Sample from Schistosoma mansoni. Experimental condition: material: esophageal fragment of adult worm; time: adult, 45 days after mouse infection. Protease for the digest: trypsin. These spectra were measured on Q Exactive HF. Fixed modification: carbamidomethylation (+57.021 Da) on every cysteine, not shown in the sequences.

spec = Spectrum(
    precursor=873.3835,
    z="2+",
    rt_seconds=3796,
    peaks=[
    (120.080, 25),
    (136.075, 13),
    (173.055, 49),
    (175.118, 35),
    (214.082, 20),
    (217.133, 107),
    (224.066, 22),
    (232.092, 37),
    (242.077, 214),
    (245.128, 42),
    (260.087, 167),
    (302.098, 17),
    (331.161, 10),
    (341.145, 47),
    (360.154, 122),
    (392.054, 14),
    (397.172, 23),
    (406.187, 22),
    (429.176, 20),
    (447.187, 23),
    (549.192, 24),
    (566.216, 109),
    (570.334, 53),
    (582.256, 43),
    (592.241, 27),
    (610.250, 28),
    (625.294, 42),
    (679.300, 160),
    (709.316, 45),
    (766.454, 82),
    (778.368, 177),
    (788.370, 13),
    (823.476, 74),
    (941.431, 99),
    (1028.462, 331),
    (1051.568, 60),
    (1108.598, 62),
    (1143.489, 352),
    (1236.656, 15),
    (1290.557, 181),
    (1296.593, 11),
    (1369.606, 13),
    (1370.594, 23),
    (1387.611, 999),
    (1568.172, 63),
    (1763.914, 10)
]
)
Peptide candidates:
#1 DGSVPFDSYVICCAR: almost certain, 99%
Explained intensity: 84%
Cleavages seen: 12 of 14
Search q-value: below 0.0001
Protein match: Family C2 unassigned peptidase (C02 family) (A0A3Q0KJ03)
Measured neutral mass: 1744.752 Da
Fragment ions: 175.118 [y1 +R]; 406.187 [y3 +CA]; 566.216 [y4 +C]; 679.300 [y5 +I]; 778.368 [y6 +V]; 941.431 [y7 +Y]; 1028.462 [y8 +S]; 1143.489 [y9 +D]; 1290.557 [y10 +F]; 1387.611 [y11 +P]; 173.055 [b2 +DG]; 260.087 [b3 +S]; 549.192 [y4-NH3]; 1369.606 [y11-H2O]; 1370.594 [y11-NH3]; 242.077 [b3-H2O]; 341.145 [b4-H2O]; 232.092 [a3]; 217.133 [int. PF-CO]; 245.128 [int. PF]; 360.154 [int. PFD]; 447.187 [int. PFDS]; 610.250 [int. PFDSY]; 709.316 [int. PFDSYV]; 120.080 [imm. F]; 136.075 [imm. Y]